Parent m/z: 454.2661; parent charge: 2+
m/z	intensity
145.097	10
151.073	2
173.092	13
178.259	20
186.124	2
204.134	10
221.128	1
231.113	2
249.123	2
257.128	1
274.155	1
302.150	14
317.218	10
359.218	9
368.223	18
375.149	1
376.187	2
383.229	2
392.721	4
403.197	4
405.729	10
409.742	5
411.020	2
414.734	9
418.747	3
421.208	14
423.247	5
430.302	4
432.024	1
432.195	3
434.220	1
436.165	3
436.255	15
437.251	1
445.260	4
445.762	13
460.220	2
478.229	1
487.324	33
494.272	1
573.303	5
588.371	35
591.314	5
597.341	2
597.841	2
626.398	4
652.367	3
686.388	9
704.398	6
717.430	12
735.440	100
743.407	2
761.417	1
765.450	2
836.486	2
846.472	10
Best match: GYVTGIIGK, 0.99
PTMs: none | Mass error: +0.2 ppm | Bonds covered: 6 of 8 | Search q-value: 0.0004 | Source protein: Arylsulfatase G (ARSG, Q96EG1) | Observed mass: 906.518 Da | Order not shown by the fragments: G1-V3
Fragment annotation: y2-H2O at 186.12, y2 at 204.13, b3-H2O at 302.15, y3 at 317.22, b4-H2O at 403.20, b4 at 421.21, y4 at 430.30, p-H2O 2+ at 445.26, b5-H2O at 460.22, b5 at 478.23, y5 at 487.32, b6-H2O at 573.30, y6 at 588.37, b6 at 591.31, b7-H2O at 686.39, b7 at 704.40, b8-H2O at 743.41, b8 at 761.42

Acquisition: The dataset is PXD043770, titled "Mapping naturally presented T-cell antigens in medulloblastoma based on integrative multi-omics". The analysed material came from Homo sapiens. There was no protease digestion in this experiment. Spectra were acquired by CID fragmentation; the instrument was Orbitrap Fusion Lumos.